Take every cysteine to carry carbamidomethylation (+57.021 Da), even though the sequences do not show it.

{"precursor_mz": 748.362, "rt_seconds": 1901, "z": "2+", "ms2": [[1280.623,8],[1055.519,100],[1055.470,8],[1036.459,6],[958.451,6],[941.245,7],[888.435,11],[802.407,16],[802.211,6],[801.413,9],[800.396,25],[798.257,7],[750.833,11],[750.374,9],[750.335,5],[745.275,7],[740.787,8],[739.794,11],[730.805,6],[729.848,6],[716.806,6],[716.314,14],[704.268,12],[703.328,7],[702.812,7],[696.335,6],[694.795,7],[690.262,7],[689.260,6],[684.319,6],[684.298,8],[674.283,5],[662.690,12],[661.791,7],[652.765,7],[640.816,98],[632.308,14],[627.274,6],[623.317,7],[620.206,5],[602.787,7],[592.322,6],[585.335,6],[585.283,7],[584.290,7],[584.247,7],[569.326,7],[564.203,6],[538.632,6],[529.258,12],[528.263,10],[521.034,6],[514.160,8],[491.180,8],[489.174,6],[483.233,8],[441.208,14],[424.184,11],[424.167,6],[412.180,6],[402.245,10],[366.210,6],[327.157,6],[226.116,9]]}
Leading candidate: TNPQPASPWDNLR [about even, 55%]
Observed mass: 1494.709 Da
Peak labels:
| m/z | ion |
|---|---|
| 226.116 | internal-PQ |
| 402.245 | y3 |
| 424.184 | b4-NH3 |
| 441.208 | b4 |
| 528.263 | y9²⁺ |
| 632.308 | y11-NH3²⁺ |
| 640.816 | y11²⁺ |
| 696.335 | b7 |
| 800.396 | y6 |
| 958.451 | y8 |
| 1055.519 | y9 |
| 1280.623 | y11 |

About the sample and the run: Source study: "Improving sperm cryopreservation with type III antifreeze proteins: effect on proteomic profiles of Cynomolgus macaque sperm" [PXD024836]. Experimental condition: organism: Macaca fascicularis; material: sperm. Digestion protease: trypsin. Acquired on timsTOF Pro.